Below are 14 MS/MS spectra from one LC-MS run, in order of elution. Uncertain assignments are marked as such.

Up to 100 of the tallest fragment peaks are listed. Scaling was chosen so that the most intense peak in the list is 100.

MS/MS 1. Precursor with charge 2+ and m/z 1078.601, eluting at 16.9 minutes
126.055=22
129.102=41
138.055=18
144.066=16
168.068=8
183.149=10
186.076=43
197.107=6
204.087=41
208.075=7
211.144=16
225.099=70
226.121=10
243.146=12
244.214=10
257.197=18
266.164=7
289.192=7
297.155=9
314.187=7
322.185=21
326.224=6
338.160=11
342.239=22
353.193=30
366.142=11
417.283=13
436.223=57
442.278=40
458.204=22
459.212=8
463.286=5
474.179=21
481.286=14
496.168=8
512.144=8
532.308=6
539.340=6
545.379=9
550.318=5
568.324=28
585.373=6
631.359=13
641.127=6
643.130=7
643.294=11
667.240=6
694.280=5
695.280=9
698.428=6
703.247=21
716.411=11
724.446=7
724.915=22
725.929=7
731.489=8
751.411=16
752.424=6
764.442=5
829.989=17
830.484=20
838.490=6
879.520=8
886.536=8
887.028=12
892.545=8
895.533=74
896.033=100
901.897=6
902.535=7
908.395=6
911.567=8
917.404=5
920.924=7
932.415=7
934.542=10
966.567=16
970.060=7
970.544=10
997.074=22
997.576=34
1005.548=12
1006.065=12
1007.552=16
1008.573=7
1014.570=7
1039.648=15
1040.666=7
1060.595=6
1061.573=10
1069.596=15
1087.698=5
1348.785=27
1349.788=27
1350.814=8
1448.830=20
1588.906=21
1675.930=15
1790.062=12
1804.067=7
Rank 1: SHKKSPAAFDEKVSVKKAAK
ID confidence: 0.90
Peak labels:
| m/z | ion |
|---|---|
| 129.10 | y1-H2O |
| 197.11 | a2 |
| 225.10 | b2 |
| 289.19 | y3 |
| 353.19 | b3 |
| 417.28 | y4 |
| 463.29 | b4-H2O |
| 481.29 | b4 |
| 545.38 | y5 |
| 550.32 | b5-H2O |
| 568.32 | b5 |
| 731.49 | y7 |
| 902.54 | y17 2+ |
| 966.57 | y18 2+ |
| 970.06 | b18 2+ |
| 1005.55 | b19 2+ |
| 1069.60 | precursor-H2O 2+ |
| 1087.70 | y10 |
| 1349.79 | y12 |
| 1588.91 | y15 |
| 1675.93 | y16 |
| 1804.07 | y17 |

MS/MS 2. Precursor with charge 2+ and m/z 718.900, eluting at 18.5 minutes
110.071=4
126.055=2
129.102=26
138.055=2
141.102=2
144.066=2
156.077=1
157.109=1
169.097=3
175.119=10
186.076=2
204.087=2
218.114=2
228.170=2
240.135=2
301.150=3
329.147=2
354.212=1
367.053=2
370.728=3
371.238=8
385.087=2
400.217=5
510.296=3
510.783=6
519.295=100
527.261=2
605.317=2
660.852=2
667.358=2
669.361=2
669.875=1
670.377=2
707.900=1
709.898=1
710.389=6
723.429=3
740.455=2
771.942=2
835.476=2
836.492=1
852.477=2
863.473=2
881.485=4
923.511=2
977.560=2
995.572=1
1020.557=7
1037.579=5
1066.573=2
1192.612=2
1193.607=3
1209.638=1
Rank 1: VKGDPAENVRPVR
ID confidence: 0.95
Peak labels:
| m/z | ion |
|---|---|
| 141.10 | internal PA-CO |
| 157.11 | y1-H2O |
| 169.10 | internal PA |
| 175.12 | y1 |
| 228.17 | b2 |
| 301.15 | internal KGD |
| 354.21 | y3-NH3 |
| 370.73 | y6 2+ |
| 371.24 | y3 |
| 400.22 | b4 |
| 510.78 | y9-NH3 2+ |
| 519.30 | y9 2+ |
| 605.32 | y11 2+ |
| 660.85 | y12-NH3 2+ |
| 669.36 | y12 2+ |
| 709.90 | precursor-H2O 2+ |
| 710.39 | precursor-NH3 2+ |
| 723.43 | y6-NH3 |
| 740.46 | y6 |
| 923.51 | y8-NH3 |
| 1020.56 | y9-NH3 |
| 1037.58 | y9 |
| 1192.61 | y11-NH3 |
| 1193.61 | y11-NH3 isotope |
| 1209.64 | y11 |

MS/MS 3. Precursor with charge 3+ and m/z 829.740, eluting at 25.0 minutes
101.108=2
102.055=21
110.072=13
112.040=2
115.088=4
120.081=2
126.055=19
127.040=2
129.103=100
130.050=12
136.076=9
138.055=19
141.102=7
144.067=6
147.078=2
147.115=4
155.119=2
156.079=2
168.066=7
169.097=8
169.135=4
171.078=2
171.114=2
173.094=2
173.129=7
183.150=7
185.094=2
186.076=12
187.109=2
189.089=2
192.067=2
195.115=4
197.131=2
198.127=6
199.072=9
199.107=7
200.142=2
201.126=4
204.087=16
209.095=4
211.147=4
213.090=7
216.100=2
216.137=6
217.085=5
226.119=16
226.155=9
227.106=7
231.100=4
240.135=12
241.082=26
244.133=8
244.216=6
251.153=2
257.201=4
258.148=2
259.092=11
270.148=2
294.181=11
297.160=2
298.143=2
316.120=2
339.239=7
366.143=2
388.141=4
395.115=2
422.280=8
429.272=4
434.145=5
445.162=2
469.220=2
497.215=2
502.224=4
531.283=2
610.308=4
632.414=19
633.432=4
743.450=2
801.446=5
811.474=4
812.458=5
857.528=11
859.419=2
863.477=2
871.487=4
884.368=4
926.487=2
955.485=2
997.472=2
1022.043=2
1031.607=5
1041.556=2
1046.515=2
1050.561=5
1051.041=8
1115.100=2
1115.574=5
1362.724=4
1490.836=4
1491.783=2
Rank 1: (ac)-SEEGSSQHIKSEDSSPQPIKFK
ID confidence: 0.90
Peak labels:
| m/z | ion |
|---|---|
| 101.11 | imm. K |
| 102.06 | a1 |
| 110.07 | imm. H |
| 120.08 | imm. F |
| 129.10 | y1-H2O |
| 130.05 | b1 |
| 147.12 | y1 |
| 231.10 | a2 |
| 241.08 | b2-H2O |
| 259.09 | b2 |
| 294.18 | y2 |
| 316.12 | internal EEG |
| 388.14 | b3 |
| 422.28 | y3 |
| 429.27 | y7 2+ |
| 445.16 | b4 |
| 632.41 | y5 |
| 743.45 | y6-NH3 |
| 857.53 | y7 |
| 926.49 | y16-NH3 2+ |
| 1022.04 | y18 2+ |
| 1031.61 | y9 |
| 1041.56 | y19-H2O 2+ |
| 1050.56 | y19 2+ |
| 1362.72 | y12 |

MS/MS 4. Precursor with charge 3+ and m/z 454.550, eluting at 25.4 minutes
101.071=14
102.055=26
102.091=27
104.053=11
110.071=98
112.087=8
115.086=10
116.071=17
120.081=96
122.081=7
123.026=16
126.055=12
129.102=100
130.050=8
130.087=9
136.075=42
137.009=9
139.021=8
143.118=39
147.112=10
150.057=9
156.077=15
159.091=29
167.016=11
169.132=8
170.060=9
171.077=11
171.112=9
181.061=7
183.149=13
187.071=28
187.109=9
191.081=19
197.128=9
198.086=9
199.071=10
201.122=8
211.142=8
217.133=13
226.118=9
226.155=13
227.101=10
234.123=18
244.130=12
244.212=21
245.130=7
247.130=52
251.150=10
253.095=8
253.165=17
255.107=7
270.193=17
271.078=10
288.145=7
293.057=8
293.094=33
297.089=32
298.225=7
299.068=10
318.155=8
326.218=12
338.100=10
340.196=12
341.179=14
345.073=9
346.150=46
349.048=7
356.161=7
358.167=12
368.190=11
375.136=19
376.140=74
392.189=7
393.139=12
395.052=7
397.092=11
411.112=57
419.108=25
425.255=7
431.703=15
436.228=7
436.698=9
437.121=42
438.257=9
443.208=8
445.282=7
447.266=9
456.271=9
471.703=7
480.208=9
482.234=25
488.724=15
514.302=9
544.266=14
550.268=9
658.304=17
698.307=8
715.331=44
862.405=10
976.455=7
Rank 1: QSGINFGNTRHM
ID confidence: 0.98
Peak labels:
| m/z | ion |
|---|---|
| 101.07 | a1 |
| 104.05 | imm. M |
| 110.07 | imm. H |
| 112.09 | imm. R-NH3 |
| 120.08 | imm. F |
| 150.06 | y1 |
| 198.09 | b2-H2O |
| 199.07 | b2-NH3 |
| 255.11 | b3-H2O |
| 358.17 | y6 2+ |
| 368.19 | b4-H2O |
| 431.70 | y7 2+ |
| 480.21 | y8-NH3 2+ |
| 482.23 | b5-H2O |
| 488.72 | y8 2+ |
| 544.27 | y4 |
| 658.30 | y5 |
| 698.31 | y6-NH3 |
| 715.33 | y6 |
| 862.41 | y7 |
| 976.46 | y8 |

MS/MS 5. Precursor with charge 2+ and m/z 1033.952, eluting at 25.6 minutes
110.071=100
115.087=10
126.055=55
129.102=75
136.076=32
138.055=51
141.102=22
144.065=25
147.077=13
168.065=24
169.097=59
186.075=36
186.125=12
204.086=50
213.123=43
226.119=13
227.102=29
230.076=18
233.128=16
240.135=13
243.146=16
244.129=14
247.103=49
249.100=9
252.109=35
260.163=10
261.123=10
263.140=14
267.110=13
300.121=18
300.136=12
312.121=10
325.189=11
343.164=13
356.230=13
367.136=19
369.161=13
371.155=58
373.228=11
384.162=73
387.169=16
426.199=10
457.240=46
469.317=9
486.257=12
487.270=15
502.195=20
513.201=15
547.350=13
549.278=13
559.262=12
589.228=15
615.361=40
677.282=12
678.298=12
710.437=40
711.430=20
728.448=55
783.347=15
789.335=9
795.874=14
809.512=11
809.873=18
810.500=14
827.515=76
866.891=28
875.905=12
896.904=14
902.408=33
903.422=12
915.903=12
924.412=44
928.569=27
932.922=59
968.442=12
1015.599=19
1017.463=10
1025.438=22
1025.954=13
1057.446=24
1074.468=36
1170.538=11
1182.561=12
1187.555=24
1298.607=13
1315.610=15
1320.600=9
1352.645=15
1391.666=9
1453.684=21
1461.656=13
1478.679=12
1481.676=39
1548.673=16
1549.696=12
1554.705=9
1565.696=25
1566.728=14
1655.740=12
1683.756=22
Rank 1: SDPAMSYQIGRNAYEHNN
ID confidence: 0.99
Peak labels:
| m/z | ion |
|---|---|
| 110.07 | imm. H |
| 136.08 | imm. Y |
| 230.08 | y2-NH3 |
| 247.10 | y2 |
| 300.12 | b3 |
| 300.14 | internal PAM |
| 367.14 | y3-NH3 |
| 371.16 | b4 |
| 384.16 | y3 |
| 387.17 | internal PAMS |
| 502.20 | b5 |
| 513.20 | y4 |
| 589.23 | b6 |
| 783.35 | y13 2+ |
| 924.41 | y16-NH3 2+ |
| 932.92 | y16 2+ |
| 1025.44 | precursor-NH3 2+ |
| 1057.45 | y9-NH3 |
| 1074.47 | y9 |
| 1170.54 | y10-NH3 |
| 1187.56 | y10 |
| 1315.61 | y11 |
| 1320.60 | b12 |
| 1461.66 | y12-NH3 |
| 1478.68 | y12 |
| 1548.67 | y13-NH3 |
| 1554.71 | b14 |
| 1565.70 | y13 |
| 1655.74 | a15 |
| 1683.76 | b15 |

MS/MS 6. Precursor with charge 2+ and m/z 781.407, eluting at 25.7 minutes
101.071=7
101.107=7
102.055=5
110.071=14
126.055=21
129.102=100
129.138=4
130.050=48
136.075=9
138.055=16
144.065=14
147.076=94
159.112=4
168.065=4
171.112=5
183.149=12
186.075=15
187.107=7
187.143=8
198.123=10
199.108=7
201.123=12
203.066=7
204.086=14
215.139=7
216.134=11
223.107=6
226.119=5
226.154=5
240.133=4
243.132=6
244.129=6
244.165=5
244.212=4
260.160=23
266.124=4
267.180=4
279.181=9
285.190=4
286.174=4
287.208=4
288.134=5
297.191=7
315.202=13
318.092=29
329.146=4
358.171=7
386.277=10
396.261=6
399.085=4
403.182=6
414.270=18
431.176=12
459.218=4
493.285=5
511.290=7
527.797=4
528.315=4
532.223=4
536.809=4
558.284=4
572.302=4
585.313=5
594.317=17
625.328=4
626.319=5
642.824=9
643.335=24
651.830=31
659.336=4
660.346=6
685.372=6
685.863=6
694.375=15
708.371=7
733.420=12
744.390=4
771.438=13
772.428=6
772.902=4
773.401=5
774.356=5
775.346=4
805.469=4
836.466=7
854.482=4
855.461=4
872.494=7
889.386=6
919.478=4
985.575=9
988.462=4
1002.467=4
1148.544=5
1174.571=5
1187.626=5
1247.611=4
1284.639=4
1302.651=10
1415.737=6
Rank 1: KSVVNDKTLSDDLQ
ID confidence: 0.99
Peak labels:
| m/z | ion |
|---|---|
| 101.07 | imm. Q |
| 101.11 | a1 |
| 130.05 | y1-NH3 |
| 147.08 | y1 |
| 159.11 | internal SV-CO |
| 187.11 | internal SV |
| 187.14 | internal TL-CO |
| 198.12 | b2-H2O |
| 199.11 | b2-NH3 |
| 201.12 | internal LS |
| 203.07 | internal SD |
| 215.14 | internal TL |
| 216.13 | b2 |
| 243.13 | y2-NH3 |
| 244.13 | internal DK |
| 260.16 | y2 |
| 286.17 | internal SVV |
| 287.21 | a3 |
| 297.19 | b3-H2O |
| 315.20 | b3 |
| 318.09 | internal SDD |
| 329.15 | internal VND |
| 358.17 | internal NDK |
| 386.28 | a4 |
| 396.26 | b4-H2O |
| 414.27 | b4 |
| 431.18 | internal LSDD |
| 459.22 | internal NDKT |
| 493.29 | b9 2+ |
| 511.29 | b5-NH3 |
| 527.80 | b10-H2O 2+ |
| 528.32 | b5 |
| 536.81 | b10 2+ |
| 585.31 | b11-H2O 2+ |
| 594.32 | b11 2+ |
| 625.33 | b6-H2O |
| 626.32 | b6-NH3 |
| 642.82 | b12-H2O 2+ |
| 643.34 | b6 |
| 651.83 | b12 2+ |
| 708.37 | b13 2+ |
| 771.44 | b7 |
| 772.90 | precursor-NH3 2+ |
| 773.40 | precursor-NH3 2+ isotope |
| 774.36 | y7-NH3 |
| 854.48 | b8-H2O |
| 855.46 | b8-NH3 |
| 919.48 | y8 |
| 985.58 | b9 |
| 1148.54 | y10 |
| 1187.63 | b11 |
| 1247.61 | y11 |
| 1284.64 | b12-H2O |
| 1302.65 | b12 |
| 1415.74 | b13 |

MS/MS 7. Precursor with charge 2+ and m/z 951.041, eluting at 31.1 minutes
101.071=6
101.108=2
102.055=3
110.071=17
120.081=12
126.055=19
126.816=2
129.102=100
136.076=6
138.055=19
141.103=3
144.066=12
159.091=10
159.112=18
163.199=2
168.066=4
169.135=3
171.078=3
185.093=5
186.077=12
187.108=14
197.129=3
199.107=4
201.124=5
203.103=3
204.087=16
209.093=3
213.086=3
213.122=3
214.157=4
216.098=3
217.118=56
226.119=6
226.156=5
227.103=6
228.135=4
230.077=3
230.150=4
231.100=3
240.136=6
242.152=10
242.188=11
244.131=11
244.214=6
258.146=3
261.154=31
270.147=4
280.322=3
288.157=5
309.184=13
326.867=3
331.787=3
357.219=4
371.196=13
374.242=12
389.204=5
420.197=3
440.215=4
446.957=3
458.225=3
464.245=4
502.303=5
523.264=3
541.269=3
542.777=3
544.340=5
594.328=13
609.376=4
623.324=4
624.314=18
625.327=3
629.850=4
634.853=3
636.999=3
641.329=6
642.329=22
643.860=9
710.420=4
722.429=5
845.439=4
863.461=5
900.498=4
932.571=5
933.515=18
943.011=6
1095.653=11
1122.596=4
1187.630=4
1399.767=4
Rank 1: SVTTSTTKGPVQVLQIKN
ID confidence: 0.99
Peak labels:
| m/z | ion |
|---|---|
| 101.07 | imm. Q |
| 101.11 | imm. K |
| 159.11 | a2 |
| 187.11 | b2 |
| 244.13 | y2-NH3 |
| 261.15 | y2 |
| 270.15 | b3-H2O |
| 288.16 | b3 |
| 357.22 | y3-NH3 |
| 371.20 | b4-H2O |
| 374.24 | y3 |
| 389.20 | b4 |
| 458.23 | b5-H2O |
| 502.30 | y4 |
| 594.33 | b12 2+ |
| 634.85 | b13-H2O 2+ |
| 643.86 | b13 2+ |
| 845.44 | b9-H2O |
| 863.46 | b9 |
| 1095.65 | y10 |
| 1187.63 | b12 |
| 1399.77 | b14 |

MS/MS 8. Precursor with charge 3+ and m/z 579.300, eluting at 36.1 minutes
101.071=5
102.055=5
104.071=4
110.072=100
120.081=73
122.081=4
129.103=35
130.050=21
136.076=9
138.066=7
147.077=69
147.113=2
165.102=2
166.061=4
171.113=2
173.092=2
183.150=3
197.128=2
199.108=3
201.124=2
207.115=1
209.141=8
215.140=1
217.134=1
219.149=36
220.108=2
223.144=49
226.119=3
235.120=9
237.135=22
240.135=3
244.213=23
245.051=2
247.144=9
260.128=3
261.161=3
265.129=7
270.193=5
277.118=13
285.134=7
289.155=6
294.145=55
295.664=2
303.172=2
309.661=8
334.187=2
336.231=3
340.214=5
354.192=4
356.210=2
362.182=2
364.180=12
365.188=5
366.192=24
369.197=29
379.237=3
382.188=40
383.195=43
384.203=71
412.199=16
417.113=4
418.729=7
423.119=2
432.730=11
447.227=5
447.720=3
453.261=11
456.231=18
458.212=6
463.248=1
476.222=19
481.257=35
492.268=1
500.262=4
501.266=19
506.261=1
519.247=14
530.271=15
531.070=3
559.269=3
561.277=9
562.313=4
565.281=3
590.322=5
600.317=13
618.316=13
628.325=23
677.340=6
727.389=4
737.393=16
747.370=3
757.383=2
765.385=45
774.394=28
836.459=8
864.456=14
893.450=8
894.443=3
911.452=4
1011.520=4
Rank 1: HPFHVFQKLDLPEE
ID confidence: 0.65
Peak labels:
| m/z | ion |
|---|---|
| 101.07 | imm. Q |
| 102.06 | imm. E |
| 110.07 | imm. H |
| 120.08 | imm. F |
| 130.05 | y1-H2O |
| 235.12 | b2 |
| 260.13 | b4 2+ |
| 309.66 | b5 2+ |
| 354.19 | a3 |
| 364.18 | b3-H2O |
| 382.19 | b3 |
| 383.20 | b6 2+ |
| 384.20 | internal FHV |
| 447.23 | b7 2+ |
| 481.26 | internal PFHV |
| 501.27 | y12 3+ |
| 519.25 | b4 |
| 590.32 | a5 |
| 600.32 | y10-H2O 2+ |
| 618.32 | b5 |
| 628.33 | internal PFHVF |
| 737.39 | a6 |
| 747.37 | b6-H2O |
| 765.39 | b6 |
| 893.45 | b7 |

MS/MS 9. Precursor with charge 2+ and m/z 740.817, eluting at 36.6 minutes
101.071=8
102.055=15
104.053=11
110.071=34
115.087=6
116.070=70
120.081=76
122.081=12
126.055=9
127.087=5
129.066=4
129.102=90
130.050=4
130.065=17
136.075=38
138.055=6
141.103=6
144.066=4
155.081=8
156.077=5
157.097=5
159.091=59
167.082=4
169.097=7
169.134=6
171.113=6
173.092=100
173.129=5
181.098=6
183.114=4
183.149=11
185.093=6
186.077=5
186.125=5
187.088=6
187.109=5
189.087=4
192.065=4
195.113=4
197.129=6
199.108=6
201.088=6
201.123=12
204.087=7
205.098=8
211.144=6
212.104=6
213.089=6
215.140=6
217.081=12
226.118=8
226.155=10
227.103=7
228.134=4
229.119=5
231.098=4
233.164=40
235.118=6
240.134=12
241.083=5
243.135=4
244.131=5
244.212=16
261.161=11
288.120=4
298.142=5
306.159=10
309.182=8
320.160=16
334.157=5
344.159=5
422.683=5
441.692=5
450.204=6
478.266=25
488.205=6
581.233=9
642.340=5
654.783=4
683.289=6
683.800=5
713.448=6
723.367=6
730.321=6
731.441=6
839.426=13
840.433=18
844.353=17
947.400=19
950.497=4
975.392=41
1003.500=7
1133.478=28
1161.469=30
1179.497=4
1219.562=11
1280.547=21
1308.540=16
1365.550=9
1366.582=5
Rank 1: ADREGSNNMWFGP
ID confidence: 0.95
Peak labels:
| m/z | ion |
|---|---|
| 102.06 | imm. E |
| 104.05 | imm. M |
| 116.07 | y1 |
| 120.08 | imm. F |
| 155.08 | y2-H2O |
| 159.09 | imm. W |
| 173.09 | y2 |
| 320.16 | y3 |
| 422.68 | b8 2+ |
| 488.21 | b9 2+ |
| 581.23 | b10 2+ |
| 654.78 | b11 2+ |
| 683.29 | b12 2+ |
| 730.32 | b7 |
| 844.35 | b8 |
| 947.40 | a9 |
| 975.39 | b9 |
| 1133.48 | a10 |
| 1161.47 | b10 |
| 1280.55 | a11 |
| 1308.54 | b11 |
| 1365.55 | b12 |

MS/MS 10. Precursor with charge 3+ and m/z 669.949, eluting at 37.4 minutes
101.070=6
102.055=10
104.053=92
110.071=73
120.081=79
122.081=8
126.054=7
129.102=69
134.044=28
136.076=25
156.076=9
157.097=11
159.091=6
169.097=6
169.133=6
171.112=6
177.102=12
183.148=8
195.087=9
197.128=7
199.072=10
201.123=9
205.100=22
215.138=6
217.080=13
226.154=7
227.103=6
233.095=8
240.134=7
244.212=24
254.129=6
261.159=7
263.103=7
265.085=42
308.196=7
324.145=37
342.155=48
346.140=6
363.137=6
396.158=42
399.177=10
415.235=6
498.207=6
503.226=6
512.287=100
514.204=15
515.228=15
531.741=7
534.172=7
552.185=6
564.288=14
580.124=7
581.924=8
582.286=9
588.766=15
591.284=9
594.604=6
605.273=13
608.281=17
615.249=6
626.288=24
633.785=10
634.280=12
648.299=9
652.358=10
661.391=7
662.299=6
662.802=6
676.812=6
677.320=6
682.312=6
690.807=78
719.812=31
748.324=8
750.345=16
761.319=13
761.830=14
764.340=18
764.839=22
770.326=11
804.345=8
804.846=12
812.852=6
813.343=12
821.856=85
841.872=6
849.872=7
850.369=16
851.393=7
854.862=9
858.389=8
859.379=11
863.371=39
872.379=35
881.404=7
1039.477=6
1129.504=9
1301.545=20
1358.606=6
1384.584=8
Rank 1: GFHGDTFSRGFGNFDTMD
ID confidence: 0.99
Peak labels:
| m/z | ion |
|---|---|
| 104.05 | imm. M |
| 110.07 | imm. H |
| 120.08 | imm. F |
| 134.04 | y1 |
| 177.10 | a2 |
| 195.09 | internal HG |
| 199.07 | internal DT-H2O |
| 205.10 | b2 |
| 217.08 | internal DT |
| 233.10 | internal TM |
| 263.10 | internal FD |
| 265.09 | y2 |
| 324.15 | b3-H2O |
| 342.16 | b3 |
| 399.18 | b4 |
| 503.23 | b9 2+ |
| 514.20 | b5 |
| 531.74 | b10 2+ |
| 605.27 | b11 2+ |
| 615.25 | b6 |
| 633.79 | b12 2+ |
| 634.28 | b12 2+ isotope |
| 690.81 | b13 2+ |
| 764.34 | b14 2+ |
| 764.84 | b14 2+ isotope |
| 812.85 | b15-H2O 2+ |
| 813.34 | b15-NH3 2+ |
| 821.86 | b15 2+ |
| 863.37 | b16-H2O 2+ |
| 872.38 | b16 2+ |

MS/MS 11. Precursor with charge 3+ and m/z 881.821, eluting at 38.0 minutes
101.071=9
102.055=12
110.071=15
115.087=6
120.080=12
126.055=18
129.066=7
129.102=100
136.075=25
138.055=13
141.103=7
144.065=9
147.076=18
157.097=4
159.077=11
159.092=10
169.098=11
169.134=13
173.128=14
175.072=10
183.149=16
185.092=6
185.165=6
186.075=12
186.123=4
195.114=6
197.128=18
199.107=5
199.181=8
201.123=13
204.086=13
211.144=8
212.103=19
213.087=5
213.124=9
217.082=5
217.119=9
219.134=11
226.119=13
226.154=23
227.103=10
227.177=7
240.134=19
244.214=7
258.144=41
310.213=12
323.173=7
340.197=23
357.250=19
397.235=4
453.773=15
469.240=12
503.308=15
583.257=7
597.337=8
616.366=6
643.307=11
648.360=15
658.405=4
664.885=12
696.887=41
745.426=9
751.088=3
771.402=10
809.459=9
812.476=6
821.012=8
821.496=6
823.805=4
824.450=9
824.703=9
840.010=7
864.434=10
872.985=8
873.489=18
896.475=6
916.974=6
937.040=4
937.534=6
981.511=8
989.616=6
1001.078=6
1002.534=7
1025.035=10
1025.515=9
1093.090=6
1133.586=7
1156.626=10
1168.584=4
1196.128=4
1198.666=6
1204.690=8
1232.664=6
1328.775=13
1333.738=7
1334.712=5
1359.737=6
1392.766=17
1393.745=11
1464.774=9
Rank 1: SSPNKEKPVIVMEQSPRLYKLLS
ID confidence: 0.90
Peak labels:
| m/z | ion |
|---|---|
| 101.07 | imm. Q |
| 102.06 | imm. E |
| 136.08 | imm. Y |
| 147.08 | a2 |
| 175.07 | b2 |
| 201.12 | y2-H2O |
| 219.13 | y2 |
| 643.31 | b6 |
| 771.40 | b7 |
| 823.81 | y21 3+ |
| 937.04 | y16 2+ |
| 937.53 | y16 2+ isotope |
| 989.62 | y8 |
| 1001.08 | y17 2+ |
| 1002.53 | b18-NH3 2+ |
| 1156.63 | b20 2+ |
| 1204.69 | y10 |
| 1333.74 | y11 |
| 1464.77 | y12 |

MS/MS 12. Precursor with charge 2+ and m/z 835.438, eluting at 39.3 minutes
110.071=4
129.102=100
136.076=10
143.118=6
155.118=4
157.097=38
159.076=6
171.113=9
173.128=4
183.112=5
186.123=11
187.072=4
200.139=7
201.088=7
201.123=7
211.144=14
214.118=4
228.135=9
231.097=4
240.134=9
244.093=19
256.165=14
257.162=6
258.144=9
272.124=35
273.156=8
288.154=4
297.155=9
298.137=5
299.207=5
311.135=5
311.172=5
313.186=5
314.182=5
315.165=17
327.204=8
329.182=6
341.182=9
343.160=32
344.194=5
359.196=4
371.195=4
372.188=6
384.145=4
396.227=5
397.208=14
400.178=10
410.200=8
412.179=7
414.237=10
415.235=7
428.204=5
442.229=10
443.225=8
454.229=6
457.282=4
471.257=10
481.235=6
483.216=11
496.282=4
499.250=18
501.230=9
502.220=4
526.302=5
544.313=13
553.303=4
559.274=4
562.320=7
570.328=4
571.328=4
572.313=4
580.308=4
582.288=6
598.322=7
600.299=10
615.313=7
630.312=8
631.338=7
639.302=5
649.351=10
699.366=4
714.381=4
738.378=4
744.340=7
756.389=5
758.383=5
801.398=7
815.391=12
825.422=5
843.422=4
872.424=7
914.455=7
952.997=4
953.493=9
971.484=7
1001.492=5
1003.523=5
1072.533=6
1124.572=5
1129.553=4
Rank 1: no confident match

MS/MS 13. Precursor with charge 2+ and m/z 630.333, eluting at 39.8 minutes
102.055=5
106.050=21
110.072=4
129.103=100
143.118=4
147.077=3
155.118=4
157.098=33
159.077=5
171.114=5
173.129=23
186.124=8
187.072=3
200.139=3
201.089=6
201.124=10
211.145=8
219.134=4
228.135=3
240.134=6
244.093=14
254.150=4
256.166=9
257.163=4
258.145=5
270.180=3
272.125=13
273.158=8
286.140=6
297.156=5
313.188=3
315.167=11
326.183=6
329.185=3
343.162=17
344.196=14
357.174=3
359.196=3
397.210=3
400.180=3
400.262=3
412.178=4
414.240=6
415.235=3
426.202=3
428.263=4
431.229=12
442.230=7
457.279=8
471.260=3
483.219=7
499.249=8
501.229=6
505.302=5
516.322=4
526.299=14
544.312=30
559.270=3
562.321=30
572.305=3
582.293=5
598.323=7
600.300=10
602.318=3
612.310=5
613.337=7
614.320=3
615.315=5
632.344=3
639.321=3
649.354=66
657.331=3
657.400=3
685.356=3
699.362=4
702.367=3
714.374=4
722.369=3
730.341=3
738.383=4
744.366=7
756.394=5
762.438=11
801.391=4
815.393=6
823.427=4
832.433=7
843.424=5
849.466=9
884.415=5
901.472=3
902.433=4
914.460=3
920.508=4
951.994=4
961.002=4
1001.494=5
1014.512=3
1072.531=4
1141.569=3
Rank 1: KEGVSGGVGVGGGLS
ID confidence: 0.90
Peak labels:
| m/z | ion |
|---|---|
| 102.06 | imm. E |
| 106.05 | y1 |
| 201.12 | y2-H2O |
| 219.13 | y2 |
| 240.13 | b2-H2O |
| 258.15 | b2 |
| 297.16 | b3-H2O |
| 315.17 | b3 |
| 397.21 | b4-NH3 |
| 414.24 | b4 |
| 471.26 | y6-H2O |
| 615.32 | b7 |
| 702.37 | y9 |
| 714.37 | b8 |

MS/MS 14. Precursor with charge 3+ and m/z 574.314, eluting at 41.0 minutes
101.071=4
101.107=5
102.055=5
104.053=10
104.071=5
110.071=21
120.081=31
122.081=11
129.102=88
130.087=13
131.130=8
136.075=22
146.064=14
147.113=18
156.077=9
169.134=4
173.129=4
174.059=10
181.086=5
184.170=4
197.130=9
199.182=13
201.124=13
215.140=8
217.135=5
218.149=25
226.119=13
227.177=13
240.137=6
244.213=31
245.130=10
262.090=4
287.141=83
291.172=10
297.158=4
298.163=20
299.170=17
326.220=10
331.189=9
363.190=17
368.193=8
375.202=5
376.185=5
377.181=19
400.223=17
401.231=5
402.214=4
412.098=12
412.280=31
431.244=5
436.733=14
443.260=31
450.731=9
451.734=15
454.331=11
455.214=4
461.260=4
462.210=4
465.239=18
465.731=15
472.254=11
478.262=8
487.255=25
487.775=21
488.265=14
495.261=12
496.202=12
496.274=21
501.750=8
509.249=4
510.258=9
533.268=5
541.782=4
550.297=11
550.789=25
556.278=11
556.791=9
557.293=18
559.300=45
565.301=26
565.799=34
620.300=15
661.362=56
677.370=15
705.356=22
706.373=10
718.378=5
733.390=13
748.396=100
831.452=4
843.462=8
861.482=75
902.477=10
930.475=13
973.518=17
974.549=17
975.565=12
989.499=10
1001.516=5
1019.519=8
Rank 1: KSITEATELSGRLTQS
ID confidence: 0.35
Peak labels:
| m/z | ion |
|---|---|
| 101.07 | imm. Q |
| 101.11 | a1 |
| 102.06 | imm. E |
| 331.19 | y6 2+ |
| 431.24 | y8 2+ |
| 478.26 | b9-H2O 2+ |
| 487.26 | b9 2+ |
| 559.30 | b5 |
| 661.36 | y6 |
| 748.40 | y7 |
| 843.46 | y8-H2O |
| 861.48 | y8 |
| 973.52 | b9 |

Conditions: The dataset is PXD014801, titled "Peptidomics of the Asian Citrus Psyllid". Sampled organism(s): Diaphorina citri. The experiment did not involve protease digestion of the sample. What were the spectra measured on? Orbitrap Fusion Lumos.